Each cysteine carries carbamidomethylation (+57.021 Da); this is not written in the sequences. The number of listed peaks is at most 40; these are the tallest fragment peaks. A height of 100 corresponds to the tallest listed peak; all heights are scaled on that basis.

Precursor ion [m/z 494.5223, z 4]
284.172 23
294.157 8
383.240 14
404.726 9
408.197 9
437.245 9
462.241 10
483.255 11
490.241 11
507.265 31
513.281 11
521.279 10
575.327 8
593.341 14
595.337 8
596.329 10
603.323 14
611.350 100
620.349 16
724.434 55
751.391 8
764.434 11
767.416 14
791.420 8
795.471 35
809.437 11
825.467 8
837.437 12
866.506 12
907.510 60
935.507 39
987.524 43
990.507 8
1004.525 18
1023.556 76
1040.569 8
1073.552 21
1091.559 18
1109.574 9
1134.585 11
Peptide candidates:
* VNVHGIFS[Dehydrated]VSSAALVEVHK, probability 0.75
* VNVHGIFSVS[Dehydrated]SAALVEVHK, probability 0.10
* another sequence or form, probability 0.15
The doubt is over which residue is modified.
Source protein: Heat shock 70 kDa protein 4 (Hspa4, Q61316) | Residues: 484-502 | Taxon: Mus musculus | Neutral mass: 1974.060 Da
Ions assigned (first sequence):
284.172 23 y2
294.157 8 int(VHG)
383.240 14 y3
404.726 9 ?
408.197 9 int(NVHG)
437.245 9 ?
462.241 10 ?
483.255 11 ?
490.241 11 b5-NH3
507.265 31 b5
513.281 11 ?
521.279 10 ?
575.327 8 ?
593.341 14 y5-H2O
595.337 8 ?
596.329 10 ?
603.323 14 b6-NH3
611.350 100 y5
620.349 16 b6
724.434 55 y6
751.391 8 ?
764.434 11 ?
767.416 14 b7
791.420 8 ?
795.471 35 y7
809.437 11 ?
825.467 8 ?
837.437 12 ?
866.506 12 y8
907.510 60 a9
935.507 39 b9
987.524 43 ?
990.507 8 ?
1004.525 18 b10-H2O
1023.556 76 ?
1040.569 8 y10
1073.552 21 ?
1091.559 18 b11-H2O
1109.574 9 b11
1134.585 11 ?

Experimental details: organism=Mus musculus. Experimental condition: treatment: proximity-dependent biotinylation of Lima1 interactors; extract: anti-biotin antibody enrichment of biotinylated peptides. The digesting enzyme was trypsin. Instrument: timsTOF Pro. Where isotope peaks gave a fragment's charge, it was converted to its singly charged m/z.